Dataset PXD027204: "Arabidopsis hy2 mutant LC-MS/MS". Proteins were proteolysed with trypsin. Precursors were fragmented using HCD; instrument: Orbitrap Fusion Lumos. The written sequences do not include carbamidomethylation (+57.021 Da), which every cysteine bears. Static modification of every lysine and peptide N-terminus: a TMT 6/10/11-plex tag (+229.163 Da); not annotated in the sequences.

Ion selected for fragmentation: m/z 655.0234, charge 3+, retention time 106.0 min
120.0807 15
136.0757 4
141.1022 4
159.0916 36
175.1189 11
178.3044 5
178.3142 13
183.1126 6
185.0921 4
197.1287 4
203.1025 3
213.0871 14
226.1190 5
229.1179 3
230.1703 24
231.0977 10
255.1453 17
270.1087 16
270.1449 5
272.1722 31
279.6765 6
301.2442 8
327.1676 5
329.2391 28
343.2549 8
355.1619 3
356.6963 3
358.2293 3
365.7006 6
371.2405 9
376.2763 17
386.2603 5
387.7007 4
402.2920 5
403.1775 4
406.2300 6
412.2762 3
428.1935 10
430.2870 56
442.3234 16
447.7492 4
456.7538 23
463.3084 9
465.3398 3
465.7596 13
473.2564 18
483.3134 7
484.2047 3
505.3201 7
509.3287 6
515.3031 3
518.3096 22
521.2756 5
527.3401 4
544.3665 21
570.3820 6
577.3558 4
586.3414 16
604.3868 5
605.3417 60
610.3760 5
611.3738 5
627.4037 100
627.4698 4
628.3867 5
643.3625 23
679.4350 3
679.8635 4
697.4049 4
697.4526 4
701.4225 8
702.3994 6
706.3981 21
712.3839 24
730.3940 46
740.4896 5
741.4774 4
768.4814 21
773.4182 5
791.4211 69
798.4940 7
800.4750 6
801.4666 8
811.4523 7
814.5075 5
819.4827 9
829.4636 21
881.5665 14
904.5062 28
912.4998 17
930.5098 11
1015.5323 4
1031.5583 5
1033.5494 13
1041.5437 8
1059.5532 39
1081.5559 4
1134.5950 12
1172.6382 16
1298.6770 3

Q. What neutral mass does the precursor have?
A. The calculation (m/z − 1.00728) × 3 returns 1962.048 Da.

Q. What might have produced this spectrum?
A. QDIGSVTELWSFVPR
Confidence: 0.99

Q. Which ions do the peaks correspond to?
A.
| m/z | ion |
|---|---|
| 175.1189 | y1 +R |
| 272.1722 | y2 +P |
| 371.2405 | y3 +V |
| 518.3096 | y4 +F |
| 605.3417 | y5 +S |
| 791.4211 | y6 +W |
| 904.5062 | y7 +L |
| 1033.5494 | y8 +E |
| 1134.5950 | y9 +T |
| 358.2293 | b1 +Q |
| 473.2564 | b2 +D |
| 586.3414 | b3 +I |
| 643.3625 | b4 +G |
| 730.3940 | b5 +S |
| 829.4636 | b6 +V |
| 930.5098 | b7 +T |
| 1059.5532 | b8 +E |
| 1172.6382 | b9 +L |
| 255.1453 | y2-NH3 |
| 773.4182 | y6-H2O |
| 387.7007 | y6-NH3++ |
| 1015.5323 | y8-H2O |
| 712.3839 | b5-H2O |
| 811.4523 | b6-H2O |
| 912.4998 | b7-H2O |
| 1041.5437 | b8-H2O |
| 702.3994 | a5 |
| 801.4666 | a6 |
| 1031.5583 | a8 |
| 197.1287 | internal VP |
| 203.1025 | internal TE-CO |
| 213.0871 | internal TE-H2O |
| 229.1179 | internal DI |
| 231.0977 | internal TE |
| 120.0807 | Imm-F |
| 159.0916 | Imm-W |
| 230.1703 | intact tag |

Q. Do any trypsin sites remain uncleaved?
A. Zero missed sites.